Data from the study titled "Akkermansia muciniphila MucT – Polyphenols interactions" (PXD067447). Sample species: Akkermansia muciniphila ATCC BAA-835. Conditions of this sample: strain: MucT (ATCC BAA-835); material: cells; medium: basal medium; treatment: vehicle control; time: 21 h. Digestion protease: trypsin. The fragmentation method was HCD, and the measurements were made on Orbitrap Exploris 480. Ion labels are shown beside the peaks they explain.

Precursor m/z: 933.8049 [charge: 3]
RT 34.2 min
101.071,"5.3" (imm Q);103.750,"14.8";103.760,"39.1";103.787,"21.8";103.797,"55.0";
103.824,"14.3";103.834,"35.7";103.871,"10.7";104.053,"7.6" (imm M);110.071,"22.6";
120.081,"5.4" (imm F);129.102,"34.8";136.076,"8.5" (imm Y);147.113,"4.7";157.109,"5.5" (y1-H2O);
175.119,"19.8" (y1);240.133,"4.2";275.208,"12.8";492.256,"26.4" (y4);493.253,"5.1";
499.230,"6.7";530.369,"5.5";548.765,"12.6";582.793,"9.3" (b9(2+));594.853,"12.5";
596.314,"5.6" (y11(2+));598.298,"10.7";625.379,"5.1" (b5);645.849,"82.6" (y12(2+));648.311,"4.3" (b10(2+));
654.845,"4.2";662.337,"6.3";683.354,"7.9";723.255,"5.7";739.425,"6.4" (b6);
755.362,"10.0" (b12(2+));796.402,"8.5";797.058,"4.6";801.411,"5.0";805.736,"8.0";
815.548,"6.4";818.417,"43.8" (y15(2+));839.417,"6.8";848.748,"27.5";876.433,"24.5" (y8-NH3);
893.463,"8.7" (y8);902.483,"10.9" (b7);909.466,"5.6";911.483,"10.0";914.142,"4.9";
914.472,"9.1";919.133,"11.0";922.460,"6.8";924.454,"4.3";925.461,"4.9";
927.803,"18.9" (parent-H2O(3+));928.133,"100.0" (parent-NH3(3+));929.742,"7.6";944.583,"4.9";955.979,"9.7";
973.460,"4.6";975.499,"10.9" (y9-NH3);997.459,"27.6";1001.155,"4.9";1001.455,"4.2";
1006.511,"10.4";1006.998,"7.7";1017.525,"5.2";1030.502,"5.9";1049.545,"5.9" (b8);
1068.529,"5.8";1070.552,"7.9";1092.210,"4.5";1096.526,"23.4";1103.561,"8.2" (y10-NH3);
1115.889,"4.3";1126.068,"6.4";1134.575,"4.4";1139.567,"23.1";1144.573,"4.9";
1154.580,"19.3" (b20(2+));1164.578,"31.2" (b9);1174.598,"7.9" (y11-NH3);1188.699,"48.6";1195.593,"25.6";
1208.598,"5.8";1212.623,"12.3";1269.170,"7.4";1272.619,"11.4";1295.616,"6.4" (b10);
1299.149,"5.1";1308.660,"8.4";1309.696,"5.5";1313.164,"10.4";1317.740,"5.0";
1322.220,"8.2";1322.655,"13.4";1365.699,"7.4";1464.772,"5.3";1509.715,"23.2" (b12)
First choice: RLQNLNYFDMVDVAQVGSTRPGYR (prob. 0.99)
Modified residues: none | Theoretical neutral mass: 2798.3922 Da | Bond coverage: 11 of 23 | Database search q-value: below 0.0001 | Species: Akkermansia muciniphila
Probable second peptide in the scan: RFVQMYGDVVLGVQKTPDEDHEPFETAIAAIKK (4+, m/z 933.73): y1 147.113, y2 275.208, y5 530.369, y9 944.583, b8 997.459, b9 1096.526, y11 1188.699, b10 1195.593, y12 1317.740, b12 1365.699, b13 1464.772